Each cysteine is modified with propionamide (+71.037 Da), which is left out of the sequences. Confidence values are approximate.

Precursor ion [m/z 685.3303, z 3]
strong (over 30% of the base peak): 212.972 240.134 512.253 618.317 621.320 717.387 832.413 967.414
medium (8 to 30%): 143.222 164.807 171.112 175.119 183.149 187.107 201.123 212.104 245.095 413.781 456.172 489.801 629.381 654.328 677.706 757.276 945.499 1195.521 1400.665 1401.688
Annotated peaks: 175.119 y1 +R, 618.317 y5, 717.387 y6 +V, 832.413 y7 +D, 945.499 y8 +I, 1400.665 y12, 240.134 b3 +AAP, 654.328 b7, 171.112 int. LG, 187.107 int. VS, 212.104 int. PN, 245.095 int. PM[Oxidation], 456.172 int. PNED, 512.253 int. PLGPM[Oxidation]
Assignment: AAPLGPM[Oxidation]PNEDIDVSNLER [very likely]
Molecular formula: C86H140N24O32S; Bond coverage: 7 of 18; From protein: Large ribosomal subunit protein mL38 (MRPL38, Q3ZBF3); Species: Bos taurus; Residues the ladder does not order: A1-P3, L4-M7, P8-D11, S15-E18

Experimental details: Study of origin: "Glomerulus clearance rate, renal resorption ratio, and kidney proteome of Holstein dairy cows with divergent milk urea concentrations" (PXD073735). The sample material stems from Bos taurus. The proteins underwent trypsin digestion. Run on Q Exactive HF.